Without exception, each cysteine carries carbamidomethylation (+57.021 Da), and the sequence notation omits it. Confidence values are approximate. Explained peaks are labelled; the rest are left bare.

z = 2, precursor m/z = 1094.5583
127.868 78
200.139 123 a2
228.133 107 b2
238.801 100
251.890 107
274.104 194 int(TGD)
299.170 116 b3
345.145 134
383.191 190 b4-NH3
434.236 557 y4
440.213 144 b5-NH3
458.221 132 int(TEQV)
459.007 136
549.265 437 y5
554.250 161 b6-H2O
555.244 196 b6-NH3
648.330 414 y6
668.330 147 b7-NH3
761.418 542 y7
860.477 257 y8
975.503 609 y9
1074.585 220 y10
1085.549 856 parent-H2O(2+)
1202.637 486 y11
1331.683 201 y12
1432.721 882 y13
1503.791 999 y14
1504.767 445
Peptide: QVATGDIATEQVDVIVN[Deamidated]STAR
How sure: near certain
Modified residues: deamidation on N17 | Elemental formula: C91H154N26O36 | Calculated mass: 2187.1019 Da | Matched intensity: 89% | Protein match: Protein mono-ADP-ribosyltransferase PARP15 (PARP15, Q460N3) | Residues: 307-327 | Species: Homo sapiens | Neutral mass: 2187.102 Da | Stretches of unproven order: Q1-V2, T4-I7, S18-R21

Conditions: The biological material was derived from Homo sapiens. Which fragmentation method? HCD.